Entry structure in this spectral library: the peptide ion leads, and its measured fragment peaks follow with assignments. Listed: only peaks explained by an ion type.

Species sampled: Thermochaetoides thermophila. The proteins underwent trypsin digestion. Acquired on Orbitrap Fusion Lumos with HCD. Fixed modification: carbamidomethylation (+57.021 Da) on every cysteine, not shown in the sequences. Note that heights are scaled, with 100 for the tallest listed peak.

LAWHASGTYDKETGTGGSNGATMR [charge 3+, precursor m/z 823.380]
209.103	18	internal-HA
244.129	7	internal-DK
317.145	8	internal-ASGT
324.145	22	internal-WH
395.182	15	internal-AWH
480.273	15	a4
508.265	24	b4
579.303	18	b5
666.335	10	b6
671.315	9	b12-18(2+)
680.318	18	b12(2+)
683.822	17	y14(2+)
699.979	13	y21(3+)
736.338	10	y7
762.008	18	y22(3+)
793.360	23	y8
800.870	15	b15-18(2+)
806.396	13	b8-18
813.863	8	y16-18(2+)
817.377	13	p-18(3+)
850.383	56	y9
901.898	9	y18(2+)
936.411	13	y19-18(2+)
945.419	39	y19(2+)
951.429	41	y10
971.930	21	y20-18(2+)
980.937	50	y20(2+)
1008.451	73	y11
1049.462	26	y21(2+)
1102.500	24	b10
1109.500	100	y12
1220.540	13	y13-18
1238.543	52	y13
ID confidence: 99%

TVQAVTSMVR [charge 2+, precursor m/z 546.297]
201.123	32	b2
329.182	11	b3
437.234	50	y8-18(2+)
492.260	19	y4
593.308	67	y5
692.375	33	y6
763.411	58	y7
891.472	100	y8
ID confidence: 99%

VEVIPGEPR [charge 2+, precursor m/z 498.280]
201.123	8	a2
227.102	3	internal-EP
229.118	23	b2
254.162	5	y2-18
255.145	100	y2-17
268.166	5	internal-IPG
272.172	68	y2
328.186	11	b3
384.188	6	y3-17
401.212	6	y3
555.289	33	y5
668.374	8	y6
767.441	12	y7
ID confidence: 99%

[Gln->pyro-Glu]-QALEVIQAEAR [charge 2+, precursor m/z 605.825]
185.165	2	internal-VI-28
201.123	5	internal-EV-28
213.160	2	internal-VI
215.139	2	internal-LE-28
229.118	2	internal-EV
229.129	2	y2-17
242.150	2	internal-IQ
243.134	36	internal-LE
246.156	18	y2
268.165	13	a3
287.650	1	y5(2+)
296.160	30	b3
324.192	1	internal-LEV-18
341.218	1	internal-VIQ
342.202	7	internal-LEV
344.192	2	y6(2+)
375.198	10	y3
397.208	6	a4
425.203	51	b4
429.209	1	y4-17
446.235	27	y4
496.275	6	a5
524.271	22	b5
556.284	5	y5-18
557.268	6	y5-17
574.293	61	y5
637.355	2	b6
687.377	100	y6
769.417	2	y7-17
786.445	53	y7
836.443	1	b8
897.476	4	y8-18
915.487	16	y8
ID confidence: 99%